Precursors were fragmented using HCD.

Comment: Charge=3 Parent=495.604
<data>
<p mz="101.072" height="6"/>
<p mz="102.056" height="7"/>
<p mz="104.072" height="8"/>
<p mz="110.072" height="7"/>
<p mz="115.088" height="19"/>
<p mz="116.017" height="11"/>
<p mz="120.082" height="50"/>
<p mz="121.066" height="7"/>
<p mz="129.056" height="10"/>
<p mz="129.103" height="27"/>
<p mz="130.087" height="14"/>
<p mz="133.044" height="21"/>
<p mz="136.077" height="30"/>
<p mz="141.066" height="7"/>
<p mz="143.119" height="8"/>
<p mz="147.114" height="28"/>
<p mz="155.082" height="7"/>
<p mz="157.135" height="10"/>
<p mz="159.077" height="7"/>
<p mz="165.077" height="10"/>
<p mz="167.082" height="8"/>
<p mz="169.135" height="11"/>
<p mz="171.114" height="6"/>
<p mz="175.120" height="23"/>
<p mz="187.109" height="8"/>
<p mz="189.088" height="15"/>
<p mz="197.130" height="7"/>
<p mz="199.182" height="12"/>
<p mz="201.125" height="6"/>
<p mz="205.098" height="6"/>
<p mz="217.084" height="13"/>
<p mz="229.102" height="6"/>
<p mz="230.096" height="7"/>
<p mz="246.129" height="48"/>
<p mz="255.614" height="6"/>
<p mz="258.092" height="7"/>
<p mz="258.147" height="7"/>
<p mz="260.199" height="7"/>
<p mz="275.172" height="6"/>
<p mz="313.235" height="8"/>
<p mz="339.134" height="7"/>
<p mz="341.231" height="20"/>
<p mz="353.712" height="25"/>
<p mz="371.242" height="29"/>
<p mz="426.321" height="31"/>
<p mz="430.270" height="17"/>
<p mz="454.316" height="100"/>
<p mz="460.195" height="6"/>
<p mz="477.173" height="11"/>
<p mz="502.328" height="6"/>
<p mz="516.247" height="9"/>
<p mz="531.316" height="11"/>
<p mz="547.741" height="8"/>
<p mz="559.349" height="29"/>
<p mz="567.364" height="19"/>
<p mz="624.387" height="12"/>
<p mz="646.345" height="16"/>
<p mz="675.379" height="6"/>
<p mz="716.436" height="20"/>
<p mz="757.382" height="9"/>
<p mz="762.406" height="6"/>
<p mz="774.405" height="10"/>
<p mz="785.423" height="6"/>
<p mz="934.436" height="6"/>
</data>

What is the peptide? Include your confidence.
RAILPC[Carbamidomethyl]QDTPSVK (high)

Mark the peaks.
101.07 immonium Q; 129.10 y1-H2O; 130.09 y1-NH3; 133.04 immonium C(cam); 147.11 y1; 313.24 a3; 341.23 b3; 426.32 a4; 430.27 y4; 454.32 b4; 516.25 y9²⁺; 531.32 y5; 646.35 y6; 757.38 y7-NH3; 774.41 y7; 934.44 y8

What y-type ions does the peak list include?
y1, y4, y5, y6, y7, y8 and y9.

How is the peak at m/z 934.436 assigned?
Peak m/z 934.436 -> y8: the last 8 residues (CQDTPSVK), charge 1+.